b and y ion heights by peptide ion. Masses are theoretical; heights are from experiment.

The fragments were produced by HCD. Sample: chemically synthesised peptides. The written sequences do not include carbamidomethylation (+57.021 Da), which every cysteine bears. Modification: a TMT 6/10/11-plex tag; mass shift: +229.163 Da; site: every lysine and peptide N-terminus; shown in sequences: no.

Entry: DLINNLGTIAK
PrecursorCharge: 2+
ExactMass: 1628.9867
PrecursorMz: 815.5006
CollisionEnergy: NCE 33
mz: [345.197, 376.276, 447.313, 458.281, 560.397, 571.365, 661.445, 685.408, 718.466, 799.451, 831.550, 912.535, 945.593, 969.557, 1059.636, 1070.604, 1172.720, 1183.688, 1254.725, 1285.804]
intensity: [54, 100, 43, 49, 13, 61, 10, 24, 57, 39, 25, 31, 20, 13, 51, 17, 17, 11, 17, 9]
annotation: ["b1", "y1", "y2", "b2", "y3", "b3", "y4", "b4", "y5", "b5", "y6", "b6", "y7", "b7", "y8", "b8", "y9", "b9", "b10", "y10"]

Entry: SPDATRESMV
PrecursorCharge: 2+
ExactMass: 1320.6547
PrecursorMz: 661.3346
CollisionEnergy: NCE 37
mz: [118.086, 249.127, 317.202, 429.238, 493.759, 503.237, 529.282, 537.275, 600.319, 602.795, 621.302, 701.367, 722.350, 793.387, 908.414, 1005.467]
intensity: [4, 12, 100, 22, 14, 3, 98, 17, 34, 26, 4, 20, 7, 96, 7, 75]
annotation: ["y1", "y2", "b1", "b6++", "b7++", "y9++", "b3", "b8++", "b4", "b9++", "y5", "b5", "y6", "y7", "y8", "y9"]

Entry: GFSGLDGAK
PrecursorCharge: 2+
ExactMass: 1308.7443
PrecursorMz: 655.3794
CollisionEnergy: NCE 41
mz: [287.192, 376.276, 434.260, 447.313, 504.334, 521.292, 578.314, 619.361, 691.398, 732.445, 789.467, 806.425, 863.446, 876.499, 934.483, 1023.567]
intensity: [46, 44, 30, 11, 100, 24, 36, 23, 16, 6, 12, 69, 18, 12, 9, 4]
annotation: ["b1", "y1", "b2", "y2", "y3", "b3", "b4", "y4", "b5", "y5", "y6", "b6", "b7", "y7", "b8", "y8"]